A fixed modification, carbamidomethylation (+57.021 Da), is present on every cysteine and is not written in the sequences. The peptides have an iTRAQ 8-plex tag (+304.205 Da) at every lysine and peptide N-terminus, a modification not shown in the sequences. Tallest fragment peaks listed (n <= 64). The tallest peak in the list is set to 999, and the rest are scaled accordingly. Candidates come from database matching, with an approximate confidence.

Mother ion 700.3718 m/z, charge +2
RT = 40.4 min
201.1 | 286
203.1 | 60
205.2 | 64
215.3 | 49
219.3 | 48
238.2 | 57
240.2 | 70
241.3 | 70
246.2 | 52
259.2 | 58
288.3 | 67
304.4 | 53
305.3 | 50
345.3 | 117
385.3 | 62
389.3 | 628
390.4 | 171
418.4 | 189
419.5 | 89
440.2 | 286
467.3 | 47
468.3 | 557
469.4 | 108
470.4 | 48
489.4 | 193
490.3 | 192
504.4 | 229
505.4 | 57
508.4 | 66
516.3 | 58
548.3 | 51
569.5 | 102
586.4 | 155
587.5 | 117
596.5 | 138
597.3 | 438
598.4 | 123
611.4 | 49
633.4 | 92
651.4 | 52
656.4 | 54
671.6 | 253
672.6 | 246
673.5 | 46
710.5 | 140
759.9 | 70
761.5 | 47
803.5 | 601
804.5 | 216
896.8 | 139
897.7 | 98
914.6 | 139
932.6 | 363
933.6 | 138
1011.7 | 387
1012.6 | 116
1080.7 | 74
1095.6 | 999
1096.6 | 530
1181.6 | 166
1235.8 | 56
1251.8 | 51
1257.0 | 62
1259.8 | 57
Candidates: {"YSVLEEAER": 0.90}
Modifications: only the fixed ones; Elemental formula: C54[13C]7H98N15[15N]O21; Monoisotopic mass: 1398.7298 Da; Intensity explained: 19%; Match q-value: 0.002; Precursor neutral mass: 1398.729 Da
Annotated peaks:
304.4  y2 +ER
504.4  y4 +EA
633.4  y5 +E
932.6  y8 +SVL
468.3  b1 +Y
914.6  y8-H2O
440.2  a1
469.4  b1 13C
505.4  y4 13C
933.6  y8 13C

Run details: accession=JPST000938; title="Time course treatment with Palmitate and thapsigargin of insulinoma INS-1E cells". The material is from Rattus rattus. Protease for the digest: trypsin. Fragmentation: CID; instrument: LTQ Orbitrap Velos. Low-resolution MS/MS; allow 0.5 m/z on fragment masses.